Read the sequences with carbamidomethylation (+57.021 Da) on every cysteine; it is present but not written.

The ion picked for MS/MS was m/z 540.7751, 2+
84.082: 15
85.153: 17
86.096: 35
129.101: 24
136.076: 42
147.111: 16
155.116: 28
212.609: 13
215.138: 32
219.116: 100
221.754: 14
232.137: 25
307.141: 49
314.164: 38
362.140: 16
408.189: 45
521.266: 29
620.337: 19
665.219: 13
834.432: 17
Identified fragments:
- 219.116: a2
- 307.141: y2
- 408.189: y3
- 86.096: immonium L/I
- 215.138: internal LT
- 521.266: y4
- 129.101: y1-H2O
- 620.337: y5
- 834.432: y7
- 147.111: y1
- 362.140: b3
Peptide candidates:
- M[Oxidation]VDVVLTCK | secure, 99%
Calculated monoisotopic mass: 1079.5355 Da
Share of listed intensity explained: 65%
Cleavages seen: 7 of 8
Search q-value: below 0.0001
Protein: Polysaccharide pyruvyl transferase domain-containing protein (SP_0355, A0A0H2UNJ0)
Residues: 264-272
Species: Streptococcus pneumoniae
Residues whose order the peaks leave open: M1-V2

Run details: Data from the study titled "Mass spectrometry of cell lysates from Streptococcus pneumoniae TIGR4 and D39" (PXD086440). The study covers Streptococcus pneumoniae TIGR4 and Streptococcus pneumoniae D39. The sample: strain: TIGR4; genotype: wild type; material: cell lysate; extract: size-exclusion fractions 4-5, >10 kDa, SDS-PAGE band. For digestion, trypsin was used. The mass spectrometer used for acquisition was Q Exactive HF.